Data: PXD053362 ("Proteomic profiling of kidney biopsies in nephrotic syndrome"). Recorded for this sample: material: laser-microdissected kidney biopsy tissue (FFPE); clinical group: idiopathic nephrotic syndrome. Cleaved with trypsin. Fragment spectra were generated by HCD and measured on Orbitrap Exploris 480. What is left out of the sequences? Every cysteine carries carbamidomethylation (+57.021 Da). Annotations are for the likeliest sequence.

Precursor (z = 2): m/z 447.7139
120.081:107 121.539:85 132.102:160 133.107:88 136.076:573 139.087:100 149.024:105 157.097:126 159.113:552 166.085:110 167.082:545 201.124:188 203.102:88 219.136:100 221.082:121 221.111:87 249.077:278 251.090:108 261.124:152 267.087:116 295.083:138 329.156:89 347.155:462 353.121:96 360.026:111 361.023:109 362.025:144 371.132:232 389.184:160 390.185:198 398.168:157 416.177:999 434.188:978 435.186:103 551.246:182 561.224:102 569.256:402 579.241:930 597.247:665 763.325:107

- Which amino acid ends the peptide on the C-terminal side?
  L/I (leucine or isoleucine).

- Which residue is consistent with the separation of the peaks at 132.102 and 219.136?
  They sit 87.034 apart, and that matches serine (S) (residue mass 87.032).

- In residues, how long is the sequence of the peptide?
  8 residues.

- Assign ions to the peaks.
  132.102 (y(1) +I), 219.136 (y(2) +S), 416.177 (b(4)), 579.241 (b(5) +Y), 763.325 (b(7) +PS), 201.124 (y(2)-18), 398.168 (b(4)-18), 203.102 (a(2)), 551.246 (a(5)), 389.184 (internal QYP), 136.076 (Imm-Y)

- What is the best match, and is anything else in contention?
  - TEGQYPSI (confidence 0.95)

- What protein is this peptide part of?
  Protein mono-ADP-ribosyltransferase PARP4 (PARP4, Q9UKK3), residues 1679 to 1686.

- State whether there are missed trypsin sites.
  None.

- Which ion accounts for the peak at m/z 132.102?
  The identity of the m/z 132.102 peak is y(1): the last residue (I), charge 1+.